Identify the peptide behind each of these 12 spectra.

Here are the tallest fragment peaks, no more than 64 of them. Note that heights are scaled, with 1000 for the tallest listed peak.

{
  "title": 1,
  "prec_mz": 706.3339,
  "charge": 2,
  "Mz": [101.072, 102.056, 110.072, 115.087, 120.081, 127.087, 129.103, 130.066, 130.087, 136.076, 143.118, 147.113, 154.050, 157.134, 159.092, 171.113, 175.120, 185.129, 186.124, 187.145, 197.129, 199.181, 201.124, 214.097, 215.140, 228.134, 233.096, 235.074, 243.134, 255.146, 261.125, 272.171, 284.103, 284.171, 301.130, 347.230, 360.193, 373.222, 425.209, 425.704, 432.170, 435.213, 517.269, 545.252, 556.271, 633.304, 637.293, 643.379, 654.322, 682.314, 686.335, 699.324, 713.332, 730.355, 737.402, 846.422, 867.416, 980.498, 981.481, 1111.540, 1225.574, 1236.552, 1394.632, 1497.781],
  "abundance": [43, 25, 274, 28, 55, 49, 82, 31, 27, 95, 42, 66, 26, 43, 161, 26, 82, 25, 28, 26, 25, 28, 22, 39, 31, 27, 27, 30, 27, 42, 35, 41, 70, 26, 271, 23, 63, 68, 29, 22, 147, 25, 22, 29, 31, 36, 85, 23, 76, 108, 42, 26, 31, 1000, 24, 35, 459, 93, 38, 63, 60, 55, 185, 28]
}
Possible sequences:
* WNMLHPMETPR, near certain, 99%
Identified fragments: 175.120 = y_1, 272.171 = y_2, 373.222 = y_3, 633.304 = y_5, 730.355 = y_6, 867.416 = y_7, 980.498 = y_8, 1111.540 = y_9, 556.271 = y_9++, 1225.574 = y_10, 301.130 = b_2, 432.170 = b_3, 545.252 = b_4, 682.314 = b_5, 255.146 = y_2-NH3, 713.332 = y_6-NH3, 425.209 = y_7-H2O++, 284.103 = b_2-NH3, 654.322 = a_5, 102.056 = imm(E), 110.072 = imm(H), 159.092 = imm(W)

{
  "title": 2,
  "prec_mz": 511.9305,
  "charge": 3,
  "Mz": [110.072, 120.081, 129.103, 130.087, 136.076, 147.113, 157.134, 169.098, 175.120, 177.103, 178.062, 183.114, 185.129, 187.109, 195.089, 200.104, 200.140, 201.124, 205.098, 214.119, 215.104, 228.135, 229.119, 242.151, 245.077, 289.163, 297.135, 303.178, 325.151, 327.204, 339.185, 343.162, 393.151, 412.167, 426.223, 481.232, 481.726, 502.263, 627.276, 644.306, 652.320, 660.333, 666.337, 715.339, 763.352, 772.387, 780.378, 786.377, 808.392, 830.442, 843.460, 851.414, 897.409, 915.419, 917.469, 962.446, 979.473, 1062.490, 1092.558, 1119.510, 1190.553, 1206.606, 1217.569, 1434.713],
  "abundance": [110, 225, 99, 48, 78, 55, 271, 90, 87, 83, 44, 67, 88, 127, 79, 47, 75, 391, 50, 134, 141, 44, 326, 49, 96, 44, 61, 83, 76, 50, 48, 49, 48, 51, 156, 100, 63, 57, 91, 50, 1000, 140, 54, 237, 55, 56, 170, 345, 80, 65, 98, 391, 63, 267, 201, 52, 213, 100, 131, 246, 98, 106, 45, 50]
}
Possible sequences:
* VEVNLQAQPEHNR, near certain, 99%
Identified fragments: 175.120 = y_1, 289.163 = y_2, 426.223 = y_3, 652.320 = y_5, 780.378 = y_6, 851.414 = y_7, 979.473 = y_8, 1092.558 = y_9, 1206.606 = y_10, 1434.713 = y_12, 229.119 = b_2, 763.352 = y_6-NH3, 962.446 = y_8-NH3, 481.232 = y_8-H2O++, 481.726 = y_8-NH3++, 201.124 = a_2, 200.104 = QA internal, 200.140 = NL-CO internal, 214.119 = VN internal, 228.135 = NL internal, 242.151 = LQ internal, 325.151 = EVN-H2O internal, 327.204 = VNL internal, 343.162 = EVN internal, 110.072 = imm(H)

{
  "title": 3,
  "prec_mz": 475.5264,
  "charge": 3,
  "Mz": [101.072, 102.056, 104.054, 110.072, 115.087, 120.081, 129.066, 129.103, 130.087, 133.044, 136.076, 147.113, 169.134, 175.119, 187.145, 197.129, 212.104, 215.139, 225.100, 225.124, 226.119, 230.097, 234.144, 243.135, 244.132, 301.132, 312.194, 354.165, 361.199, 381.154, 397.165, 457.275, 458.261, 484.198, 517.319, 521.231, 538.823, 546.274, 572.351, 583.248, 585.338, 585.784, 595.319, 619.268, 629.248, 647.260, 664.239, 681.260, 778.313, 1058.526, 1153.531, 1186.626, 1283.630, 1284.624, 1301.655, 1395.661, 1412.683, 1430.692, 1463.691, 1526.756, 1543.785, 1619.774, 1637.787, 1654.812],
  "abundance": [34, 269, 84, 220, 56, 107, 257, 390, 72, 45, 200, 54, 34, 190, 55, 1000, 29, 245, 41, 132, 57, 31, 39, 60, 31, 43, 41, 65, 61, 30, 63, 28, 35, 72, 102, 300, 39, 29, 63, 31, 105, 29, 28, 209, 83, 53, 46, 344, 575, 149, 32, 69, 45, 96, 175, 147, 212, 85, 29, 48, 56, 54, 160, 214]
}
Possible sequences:
* MQHSYPC[Carbamidomethyl]C[Carbamidomethyl]WR, near certain, 99%
Identified fragments: 175.119 = y_1, 361.199 = y_2, 521.231 = y_3, 681.260 = y_4, 778.313 = y_5, 397.165 = b_3, 484.198 = b_4, 647.260 = b_5, 664.239 = y_4-NH3, 629.248 = b_5-H2O, 619.268 = a_5, 101.072 = imm(Q), 104.054 = imm(M), 110.072 = imm(H), 133.044 = imm(C(cam)), 136.076 = imm(Y)

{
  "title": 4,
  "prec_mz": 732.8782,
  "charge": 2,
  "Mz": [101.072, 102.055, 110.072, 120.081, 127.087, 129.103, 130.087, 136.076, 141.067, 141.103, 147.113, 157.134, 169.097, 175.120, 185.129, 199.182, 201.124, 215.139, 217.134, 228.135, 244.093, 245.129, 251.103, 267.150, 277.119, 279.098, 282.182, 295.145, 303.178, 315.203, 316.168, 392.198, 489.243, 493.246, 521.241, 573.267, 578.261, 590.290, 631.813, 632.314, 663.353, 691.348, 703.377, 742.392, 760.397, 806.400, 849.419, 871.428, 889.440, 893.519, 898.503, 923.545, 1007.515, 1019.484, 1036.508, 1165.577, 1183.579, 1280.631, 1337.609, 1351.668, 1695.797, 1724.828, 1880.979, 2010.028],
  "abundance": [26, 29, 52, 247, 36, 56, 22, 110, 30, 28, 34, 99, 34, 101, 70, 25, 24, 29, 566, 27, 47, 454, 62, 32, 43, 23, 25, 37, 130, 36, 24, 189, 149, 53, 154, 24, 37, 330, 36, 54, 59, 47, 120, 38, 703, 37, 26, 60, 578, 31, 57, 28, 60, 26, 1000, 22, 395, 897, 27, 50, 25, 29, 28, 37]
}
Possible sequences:
* LAPFFEGLTGEQR, near certain, 99%
Identified fragments: 175.120 = y_1, 303.178 = y_2, 489.243 = y_4, 590.290 = y_5, 703.377 = y_6, 760.397 = y_7, 889.440 = y_8, 1036.508 = y_9, 1183.579 = y_10, 1280.631 = y_11, 1351.668 = y_12, 185.129 = b_2, 282.182 = b_3, 573.267 = y_5-NH3, 742.392 = y_7-H2O, 871.428 = y_8-H2O, 1019.484 = y_9-NH3, 1165.577 = y_10-H2O, 631.813 = y_11-H2O++, 157.134 = a_2, 141.103 = AP-CO internal, 169.097 = AP internal, 215.139 = LT internal, 217.134 = PF-CO internal, 245.129 = PF internal, 267.150 = FF-CO internal, 277.119 = FE internal, 295.145 = FF internal, 316.168 = APF internal, 392.198 = PFF internal, 521.241 = PFFE internal, 578.261 = PFFEG internal, 691.348 = PFFEGL internal, 101.072 = imm(Q), 102.055 = imm(E), 120.081 = imm(F), 632.314 = y_11-H2O++ M+1

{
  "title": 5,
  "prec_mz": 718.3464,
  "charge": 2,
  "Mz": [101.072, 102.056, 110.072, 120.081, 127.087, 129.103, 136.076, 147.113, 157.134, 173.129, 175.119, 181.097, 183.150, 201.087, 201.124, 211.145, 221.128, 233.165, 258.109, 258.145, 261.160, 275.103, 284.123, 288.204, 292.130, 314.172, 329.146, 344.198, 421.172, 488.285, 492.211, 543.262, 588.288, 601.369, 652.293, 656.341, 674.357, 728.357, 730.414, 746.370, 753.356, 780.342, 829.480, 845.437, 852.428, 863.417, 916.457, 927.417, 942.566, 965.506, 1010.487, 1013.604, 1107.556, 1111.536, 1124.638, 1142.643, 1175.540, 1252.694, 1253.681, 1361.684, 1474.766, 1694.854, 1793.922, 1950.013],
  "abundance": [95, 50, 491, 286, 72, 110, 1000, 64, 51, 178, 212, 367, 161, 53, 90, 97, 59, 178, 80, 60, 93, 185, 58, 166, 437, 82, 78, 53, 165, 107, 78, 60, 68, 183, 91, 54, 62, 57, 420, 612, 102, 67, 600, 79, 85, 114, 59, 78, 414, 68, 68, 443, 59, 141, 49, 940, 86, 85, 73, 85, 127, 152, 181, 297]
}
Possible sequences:
* FITFFQGC[Carbamidomethyl]LM[Oxidation]R, very likely, 90%
Identified fragments: 175.119 = y_1, 652.293 = y_5, 780.342 = y_6, 927.417 = y_7, 1175.540 = y_9, 261.160 = b_2, 656.341 = b_5, 588.288 = y_5-CH4SO, 863.417 = y_7-CH4SO, 1010.487 = y_8-CH4SO, 1111.536 = y_9-CH4SO, 344.198 = b_3-H2O, 233.165 = a_2, 101.072 = imm(Q), 120.081 = imm(F)

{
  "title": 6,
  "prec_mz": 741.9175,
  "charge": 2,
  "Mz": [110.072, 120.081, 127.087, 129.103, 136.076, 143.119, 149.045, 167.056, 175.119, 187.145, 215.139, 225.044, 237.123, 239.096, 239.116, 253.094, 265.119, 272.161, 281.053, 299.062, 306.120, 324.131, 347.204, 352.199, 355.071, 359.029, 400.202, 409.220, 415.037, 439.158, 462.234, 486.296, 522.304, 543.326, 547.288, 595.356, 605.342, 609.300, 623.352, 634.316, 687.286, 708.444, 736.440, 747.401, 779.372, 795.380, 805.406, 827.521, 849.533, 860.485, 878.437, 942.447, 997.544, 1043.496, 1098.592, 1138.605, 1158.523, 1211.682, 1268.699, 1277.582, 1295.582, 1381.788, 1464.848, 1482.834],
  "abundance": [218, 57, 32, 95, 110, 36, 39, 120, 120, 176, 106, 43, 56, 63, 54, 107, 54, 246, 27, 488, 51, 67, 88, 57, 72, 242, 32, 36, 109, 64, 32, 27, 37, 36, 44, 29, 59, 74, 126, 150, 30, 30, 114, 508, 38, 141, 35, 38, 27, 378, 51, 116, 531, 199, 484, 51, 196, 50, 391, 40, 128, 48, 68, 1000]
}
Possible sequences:
* TLGITHIISSDLGR, near certain, 99%
Identified fragments: 175.119 = y_1, 547.288 = y_5, 634.316 = y_6, 747.401 = y_7, 860.485 = y_8, 997.544 = y_9, 1098.592 = y_10, 1211.682 = y_11, 1268.699 = y_12, 1381.788 = y_13, 215.139 = b_2, 272.161 = b_3, 486.296 = b_5, 623.352 = b_6, 736.440 = b_7, 1138.605 = b_11, 605.342 = b_6-H2O, 187.145 = a_2, 595.356 = a_6, 708.444 = a_7, 1482.834 = p, 239.116 = TH internal, 352.199 = ITH internal, 409.220 = GITH internal, 110.072 = imm(H)

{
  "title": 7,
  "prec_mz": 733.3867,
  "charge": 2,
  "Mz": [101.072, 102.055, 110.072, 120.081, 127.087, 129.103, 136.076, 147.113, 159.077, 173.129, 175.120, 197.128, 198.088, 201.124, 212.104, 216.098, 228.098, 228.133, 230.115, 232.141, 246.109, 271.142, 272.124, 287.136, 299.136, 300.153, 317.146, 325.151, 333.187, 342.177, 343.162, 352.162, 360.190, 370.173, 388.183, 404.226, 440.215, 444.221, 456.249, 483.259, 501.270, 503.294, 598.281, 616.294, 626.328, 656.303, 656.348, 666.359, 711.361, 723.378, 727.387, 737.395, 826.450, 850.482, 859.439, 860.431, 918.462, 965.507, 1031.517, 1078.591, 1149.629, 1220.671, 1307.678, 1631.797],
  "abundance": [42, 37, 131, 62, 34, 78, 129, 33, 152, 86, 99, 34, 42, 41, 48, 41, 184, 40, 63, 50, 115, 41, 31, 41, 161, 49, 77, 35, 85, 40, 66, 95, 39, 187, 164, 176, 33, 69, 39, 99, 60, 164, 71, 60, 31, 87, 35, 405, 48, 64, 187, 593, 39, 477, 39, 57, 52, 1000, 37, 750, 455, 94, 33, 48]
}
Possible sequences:
* TGSAALDLAYVATGR, near certain, 99%
Identified fragments: 175.120 = y_1, 232.141 = y_2, 333.187 = y_3, 404.226 = y_4, 503.294 = y_5, 666.359 = y_6, 737.395 = y_7, 850.482 = y_8, 965.507 = y_9, 483.259 = y_9++, 1078.591 = y_10, 1149.629 = y_11, 1220.671 = y_12, 159.077 = b_2, 246.109 = b_3, 317.146 = b_4, 388.183 = b_5, 501.270 = b_6, 616.294 = b_7, 228.098 = b_3-H2O, 299.136 = b_4-H2O, 370.173 = b_5-H2O, 598.281 = b_7-H2O, 711.361 = b_8-H2O, 360.190 = a_5, 198.088 = GSA-H2O internal, 212.104 = SAA-H2O internal, 216.098 = GSA internal, 230.115 = SAA internal, 287.136 = GSAA internal, 136.076 = imm(Y)

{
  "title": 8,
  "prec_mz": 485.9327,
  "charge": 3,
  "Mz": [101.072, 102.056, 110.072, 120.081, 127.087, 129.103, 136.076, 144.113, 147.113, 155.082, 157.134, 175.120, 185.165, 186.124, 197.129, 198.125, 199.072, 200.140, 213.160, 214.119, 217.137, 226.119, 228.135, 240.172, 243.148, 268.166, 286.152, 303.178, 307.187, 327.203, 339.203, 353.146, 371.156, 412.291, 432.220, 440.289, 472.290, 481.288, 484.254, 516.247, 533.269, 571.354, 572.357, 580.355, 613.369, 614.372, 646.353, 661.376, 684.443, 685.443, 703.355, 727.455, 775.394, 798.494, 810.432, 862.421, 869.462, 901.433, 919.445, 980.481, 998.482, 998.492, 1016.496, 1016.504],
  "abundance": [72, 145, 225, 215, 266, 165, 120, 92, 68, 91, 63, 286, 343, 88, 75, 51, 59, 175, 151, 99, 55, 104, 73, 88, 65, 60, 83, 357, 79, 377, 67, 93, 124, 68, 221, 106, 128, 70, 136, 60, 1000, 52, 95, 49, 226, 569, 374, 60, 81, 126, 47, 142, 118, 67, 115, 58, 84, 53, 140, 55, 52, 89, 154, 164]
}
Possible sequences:
* IVNLPGSEITEQR, near certain, 99%
Identified fragments: 175.120 = y_1, 303.178 = y_2, 432.220 = y_3, 533.269 = y_4, 646.353 = y_5, 775.394 = y_6, 862.421 = y_7, 919.445 = y_8, 1016.504 = y_9, 213.160 = b_2, 327.203 = b_3, 440.289 = b_4, 810.432 = b_8, 286.152 = y_2-NH3, 516.247 = y_4-NH3, 901.433 = y_8-H2O, 998.492 = y_9-H2O, 185.165 = a_2, 412.291 = a_4, 127.087 = PG-CO internal, 155.082 = PG internal, 186.124 = VN-CO internal, 200.140 = NL-CO internal, 214.119 = VN internal, 228.135 = NL internal, 268.166 = LPG internal, 371.156 = PGSE internal, 101.072 = imm(Q), 102.056 = imm(E)

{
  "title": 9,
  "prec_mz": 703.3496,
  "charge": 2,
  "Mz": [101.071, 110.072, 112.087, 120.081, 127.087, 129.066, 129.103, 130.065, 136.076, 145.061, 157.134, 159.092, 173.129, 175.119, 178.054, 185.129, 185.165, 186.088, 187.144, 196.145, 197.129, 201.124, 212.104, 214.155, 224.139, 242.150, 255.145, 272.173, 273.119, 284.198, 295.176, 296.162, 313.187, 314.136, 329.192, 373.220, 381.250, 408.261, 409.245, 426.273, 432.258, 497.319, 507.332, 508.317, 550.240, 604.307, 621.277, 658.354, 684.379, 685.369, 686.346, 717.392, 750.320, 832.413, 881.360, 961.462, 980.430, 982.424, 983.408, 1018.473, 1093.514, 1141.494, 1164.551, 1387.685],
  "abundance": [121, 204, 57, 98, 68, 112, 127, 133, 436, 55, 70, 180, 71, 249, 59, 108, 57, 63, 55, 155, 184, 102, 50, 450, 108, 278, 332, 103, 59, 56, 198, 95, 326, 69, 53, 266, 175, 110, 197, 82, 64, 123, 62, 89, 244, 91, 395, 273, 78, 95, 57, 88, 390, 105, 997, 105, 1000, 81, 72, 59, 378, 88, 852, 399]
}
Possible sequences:
* QIAIVMEAGGC[Carbamidomethyl]TR, near certain, 99%
Identified fragments: 175.119 = y_1, 550.240 = y_5, 621.277 = y_6, 750.320 = y_7, 881.360 = y_8, 980.430 = y_9, 1093.514 = y_10, 1164.551 = y_11, 242.150 = b_2, 313.187 = b_3, 426.273 = b_4, 224.139 = b_2-H2O, 295.176 = b_3-H2O, 296.162 = b_3-NH3, 408.261 = b_4-H2O, 409.245 = b_4-NH3, 507.332 = b_5-H2O, 508.317 = b_5-NH3, 101.071 = a_1, 214.155 = a_2, 129.066 = AG internal, 157.134 = IA-CO internal, 185.129 = IA internal, 186.088 = AGG internal, 284.198 = AIV internal, 112.087 = imm(R-NH3)

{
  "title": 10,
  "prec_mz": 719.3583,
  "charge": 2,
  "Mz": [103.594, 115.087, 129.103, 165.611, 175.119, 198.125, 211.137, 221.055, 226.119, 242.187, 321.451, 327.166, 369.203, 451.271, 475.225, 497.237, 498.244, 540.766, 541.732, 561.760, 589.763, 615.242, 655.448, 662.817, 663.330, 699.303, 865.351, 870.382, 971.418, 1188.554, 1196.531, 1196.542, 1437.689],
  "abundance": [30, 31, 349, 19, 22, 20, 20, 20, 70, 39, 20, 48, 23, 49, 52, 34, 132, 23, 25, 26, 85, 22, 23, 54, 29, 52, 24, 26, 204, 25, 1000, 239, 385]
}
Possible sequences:
* LKPQTQEDERHG, near certain, 99%
Identified fragments: 369.203 = y_3, 498.244 = y_4, 870.382 = y_7, 971.418 = y_8, 1196.531 = y_10, 662.817 = y_11++, 242.187 = b_2, 541.732 = y_9-NH3++, 589.763 = y_10-H2O++, 198.125 = PQ-CO internal, 226.119 = PQ internal, 327.166 = PQT internal

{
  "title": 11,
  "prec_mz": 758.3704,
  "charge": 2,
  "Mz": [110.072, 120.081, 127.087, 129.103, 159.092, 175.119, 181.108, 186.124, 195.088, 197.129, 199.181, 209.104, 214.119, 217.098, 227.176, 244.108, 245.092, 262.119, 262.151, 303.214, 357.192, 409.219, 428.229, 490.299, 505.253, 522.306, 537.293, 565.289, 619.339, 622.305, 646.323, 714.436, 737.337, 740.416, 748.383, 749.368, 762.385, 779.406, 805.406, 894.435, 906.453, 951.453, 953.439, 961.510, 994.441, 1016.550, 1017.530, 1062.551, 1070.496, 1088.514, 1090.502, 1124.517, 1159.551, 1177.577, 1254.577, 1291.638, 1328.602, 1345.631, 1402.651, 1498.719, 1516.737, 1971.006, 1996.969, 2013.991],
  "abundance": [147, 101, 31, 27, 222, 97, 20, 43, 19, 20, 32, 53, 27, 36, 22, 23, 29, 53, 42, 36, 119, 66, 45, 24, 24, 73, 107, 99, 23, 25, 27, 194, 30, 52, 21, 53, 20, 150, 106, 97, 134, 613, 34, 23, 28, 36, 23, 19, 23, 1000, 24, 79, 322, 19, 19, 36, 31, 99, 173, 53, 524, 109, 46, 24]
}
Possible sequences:
* LGWAHGDQEIFSR, near certain, 99%
Identified fragments: 175.119 = y_1, 262.151 = y_2, 409.219 = y_3, 522.306 = y_4, 779.406 = y_6, 894.435 = y_7, 951.453 = y_8, 1088.514 = y_9, 1159.551 = y_10, 1345.631 = y_11, 1402.651 = y_12, 357.192 = b_3, 428.229 = b_4, 565.289 = b_5, 622.305 = b_6, 737.337 = b_7, 994.441 = b_9, 762.385 = y_6-NH3, 1070.496 = y_9-H2O, 1328.602 = y_11-NH3, 1090.502 = b_10-NH3, 537.293 = a_5, 749.368 = p-H2O++, 181.108 = AH-CO internal, 195.088 = HG internal, 209.104 = AH internal, 244.108 = GW internal, 110.072 = imm(H), 120.081 = imm(F), 159.092 = imm(W)

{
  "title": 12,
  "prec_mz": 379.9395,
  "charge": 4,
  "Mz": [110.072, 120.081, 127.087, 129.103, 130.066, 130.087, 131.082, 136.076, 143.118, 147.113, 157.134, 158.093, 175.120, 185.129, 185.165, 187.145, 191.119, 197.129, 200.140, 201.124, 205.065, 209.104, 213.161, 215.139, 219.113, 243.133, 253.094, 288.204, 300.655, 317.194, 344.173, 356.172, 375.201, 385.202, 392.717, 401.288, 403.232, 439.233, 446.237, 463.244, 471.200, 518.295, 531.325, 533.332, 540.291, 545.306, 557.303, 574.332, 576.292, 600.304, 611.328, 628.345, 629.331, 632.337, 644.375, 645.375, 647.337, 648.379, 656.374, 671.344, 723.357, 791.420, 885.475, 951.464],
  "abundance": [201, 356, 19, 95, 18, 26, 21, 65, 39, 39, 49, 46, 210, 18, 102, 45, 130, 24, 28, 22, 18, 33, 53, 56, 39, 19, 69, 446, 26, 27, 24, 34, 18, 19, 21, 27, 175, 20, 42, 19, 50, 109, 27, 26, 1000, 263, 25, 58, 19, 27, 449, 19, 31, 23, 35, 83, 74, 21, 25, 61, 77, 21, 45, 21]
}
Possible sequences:
* GM[Oxidation]INAETLAHC[Carbamidomethyl]KR, very likely, 90%
Identified fragments: 175.120 = y_1, 463.244 = y_3, 600.304 = y_4, 300.655 = y_4++, 671.344 = y_5, 392.717 = y_6++, 885.475 = y_7, 205.065 = b_2, 158.093 = y_1-NH3, 439.233 = b_5-CH4SO, 110.072 = imm(H)

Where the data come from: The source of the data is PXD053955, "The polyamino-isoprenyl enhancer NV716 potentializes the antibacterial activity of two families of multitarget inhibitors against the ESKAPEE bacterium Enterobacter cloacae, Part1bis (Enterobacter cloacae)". The analysed material came from Enterobacter cloacae. Enzyme: trypsin. Data acquired on Q Exactive Plus. Note that fragments of known charge are reported as if singly charged.